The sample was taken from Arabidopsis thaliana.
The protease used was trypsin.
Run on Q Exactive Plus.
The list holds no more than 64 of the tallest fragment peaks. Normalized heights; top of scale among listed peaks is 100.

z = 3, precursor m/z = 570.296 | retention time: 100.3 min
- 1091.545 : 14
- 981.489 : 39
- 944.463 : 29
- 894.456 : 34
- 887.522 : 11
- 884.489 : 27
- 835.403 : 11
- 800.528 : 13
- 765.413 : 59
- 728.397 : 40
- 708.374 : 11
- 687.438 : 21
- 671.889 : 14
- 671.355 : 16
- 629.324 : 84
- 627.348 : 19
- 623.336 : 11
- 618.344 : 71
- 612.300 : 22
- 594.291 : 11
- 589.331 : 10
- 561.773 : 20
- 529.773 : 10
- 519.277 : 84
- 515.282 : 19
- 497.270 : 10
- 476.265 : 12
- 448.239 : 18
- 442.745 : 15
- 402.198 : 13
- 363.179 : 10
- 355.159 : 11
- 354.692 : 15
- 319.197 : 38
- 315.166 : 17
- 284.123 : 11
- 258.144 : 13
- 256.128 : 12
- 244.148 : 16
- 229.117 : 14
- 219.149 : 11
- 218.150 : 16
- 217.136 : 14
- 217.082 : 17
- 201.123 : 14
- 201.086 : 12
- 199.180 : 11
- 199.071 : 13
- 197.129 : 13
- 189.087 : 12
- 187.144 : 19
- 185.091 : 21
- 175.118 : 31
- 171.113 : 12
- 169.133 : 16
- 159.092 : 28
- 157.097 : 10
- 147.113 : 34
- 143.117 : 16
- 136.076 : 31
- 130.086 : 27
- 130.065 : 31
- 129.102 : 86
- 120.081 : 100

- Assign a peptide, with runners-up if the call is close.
  KADSINVSEFVAETAK
Reliability: confident, 99%

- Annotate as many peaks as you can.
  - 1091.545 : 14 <b10+>
- 981.489 : 39 <y9+>
- 944.463 : 29 <b9+>
- 894.456 : 34 <y8+>
- 887.522 : 11 <unassigned>
- 884.489 : 27 <unassigned>
- 835.403 : 11 <unassigned>
- 800.528 : 13 <unassigned>
- 765.413 : 59 <y7+>
- 728.397 : 40 <b7+>
- 708.374 : 11 <unassigned>
- 687.438 : 21 <unassigned>
- 671.889 : 14 <unassigned>
- 671.355 : 16 <unassigned>
- 629.324 : 84 <b6+>
- 627.348 : 19 <unassigned>
- 623.336 : 11 <unassigned>
- 618.344 : 71 <y6+>
- 612.300 : 22 <b6-NH3+>
- 594.291 : 11 <unassigned>
- 589.331 : 10 <unassigned>
- 561.773 : 20 <unassigned>
- 529.773 : 10 <unassigned>
- 519.277 : 84 <y5+>
- 515.282 : 19 <b5+>
- 497.270 : 10 <b5-H2O+>
- 476.265 : 12 <unassigned>
- 448.239 : 18 <y4+>
- 442.745 : 15 <unassigned>
- 402.198 : 13 <b4+>
- 363.179 : 10 <unassigned>
- 355.159 : 11 <unassigned>
- 354.692 : 15 <unassigned>
- 319.197 : 38 <y3+>
- 315.166 : 17 <b3+>
- 284.123 : 11 <unassigned>
- 258.144 : 13 <b5++>
- 256.128 : 12 <unassigned>
- 244.148 : 16 <unassigned>
- 229.117 : 14 <unassigned>
- 219.149 : 11 <unassigned>
- 218.150 : 16 <y2+>
- 217.136 : 14 <unassigned>
- 217.082 : 17 <internal SE>
- 201.123 : 14 <y2-NH3+>
- 201.086 : 12 <internal AE>
- 199.180 : 11 <unassigned>
- 199.071 : 13 <internal SE-H2O>
- 197.129 : 13 <unassigned>
- 189.087 : 12 <internal SE-CO>
- 187.144 : 19 <unassigned>
- 185.091 : 21 <unassigned>
- 175.118 : 31 <unassigned>
- 171.113 : 12 <internal VA>
- 169.133 : 16 <unassigned>
- 159.092 : 28 <unassigned>
- 157.097 : 10 <unassigned>
- 147.113 : 34 <y1+>
- 143.117 : 16 <internal VA-CO>
- 136.076 : 31 <unassigned>
- 130.086 : 27 <y1-NH3+>
- 130.065 : 31 <unassigned>
- 129.102 : 86 <y1-H2O+>
- 120.081 : 100 <F immonium>

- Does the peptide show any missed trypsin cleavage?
  1 (after K1).